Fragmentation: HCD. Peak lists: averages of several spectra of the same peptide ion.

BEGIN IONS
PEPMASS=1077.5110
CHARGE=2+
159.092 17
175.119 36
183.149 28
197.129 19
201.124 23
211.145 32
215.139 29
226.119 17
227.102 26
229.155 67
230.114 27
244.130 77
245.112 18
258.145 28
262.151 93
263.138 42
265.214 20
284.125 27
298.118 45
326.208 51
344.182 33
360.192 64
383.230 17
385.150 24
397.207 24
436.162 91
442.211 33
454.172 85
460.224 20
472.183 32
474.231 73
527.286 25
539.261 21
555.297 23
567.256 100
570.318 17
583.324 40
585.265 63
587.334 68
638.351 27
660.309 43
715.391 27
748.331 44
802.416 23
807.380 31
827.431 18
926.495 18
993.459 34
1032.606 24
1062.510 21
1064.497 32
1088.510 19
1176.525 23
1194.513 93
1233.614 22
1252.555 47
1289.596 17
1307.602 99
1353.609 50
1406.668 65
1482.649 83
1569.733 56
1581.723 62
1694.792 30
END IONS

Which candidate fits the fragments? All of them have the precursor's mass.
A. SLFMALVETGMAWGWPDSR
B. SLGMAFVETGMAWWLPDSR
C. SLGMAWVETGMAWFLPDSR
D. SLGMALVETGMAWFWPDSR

Which one? D, SLGMALVETGMAWFWPDSR. Matched ions (b and y): 5 for A, 10 for B, 8 for C and 15 for D.

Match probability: 99%
Matched peaks: imm W = 159.092; y1 = 175.119; b2 = 201.124; b3 = 258.145; y2 = 262.151; b5-H2O = 442.211; b5 = 460.224; y4 = 474.231; b6-H2O = 555.297; y5 = 660.309; y6 = 807.380; y7 = 993.459; y8 = 1064.497; y10 = 1252.555; y11 = 1353.609; y12 = 1482.649; y13 = 1581.723; y14 = 1694.792